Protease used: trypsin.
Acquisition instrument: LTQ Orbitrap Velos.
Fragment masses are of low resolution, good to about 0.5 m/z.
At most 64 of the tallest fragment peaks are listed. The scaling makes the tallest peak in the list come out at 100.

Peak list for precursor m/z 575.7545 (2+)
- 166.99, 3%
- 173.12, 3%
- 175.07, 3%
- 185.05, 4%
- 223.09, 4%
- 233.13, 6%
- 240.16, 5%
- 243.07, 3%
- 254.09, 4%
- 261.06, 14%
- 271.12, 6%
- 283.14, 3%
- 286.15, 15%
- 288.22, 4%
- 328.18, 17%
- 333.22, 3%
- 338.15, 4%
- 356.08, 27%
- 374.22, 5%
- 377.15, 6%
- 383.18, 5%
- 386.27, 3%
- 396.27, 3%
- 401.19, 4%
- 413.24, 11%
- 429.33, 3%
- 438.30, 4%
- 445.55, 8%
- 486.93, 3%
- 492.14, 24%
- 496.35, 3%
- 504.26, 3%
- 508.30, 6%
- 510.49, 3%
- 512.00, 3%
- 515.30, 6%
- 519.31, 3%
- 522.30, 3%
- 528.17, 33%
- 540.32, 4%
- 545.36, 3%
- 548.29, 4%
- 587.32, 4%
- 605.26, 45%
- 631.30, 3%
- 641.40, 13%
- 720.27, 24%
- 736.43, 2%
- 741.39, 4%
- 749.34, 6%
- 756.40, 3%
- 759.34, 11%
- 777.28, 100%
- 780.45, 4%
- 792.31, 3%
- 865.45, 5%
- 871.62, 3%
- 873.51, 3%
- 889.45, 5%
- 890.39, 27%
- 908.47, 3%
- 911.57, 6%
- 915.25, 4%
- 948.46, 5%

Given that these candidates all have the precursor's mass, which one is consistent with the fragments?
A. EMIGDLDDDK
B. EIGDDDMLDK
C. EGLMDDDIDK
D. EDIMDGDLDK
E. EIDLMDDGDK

Answer A: EMIGDLDDDK. Ion types: b and y; matched: 10 for A, 4 for B, 3 for C, 1 for D and 3 for E.

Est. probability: 99%
Identified fragments: [(377.15, "y3"), (492.14, "y4"), (605.26, "y5"), (720.27, "y6"), (777.28, "y7"), (890.39, "y8"), (261.06, "b2"), (374.22, "b3"), (889.45, "b8"), (587.32, "y5-18"), (759.34, "y7-18"), (243.07, "b2-18"), (356.08, "b3-18"), (413.24, "b4-18"), (528.17, "b5-18"), (641.40, "b6-18"), (233.13, "a2"), (631.30, "a6")]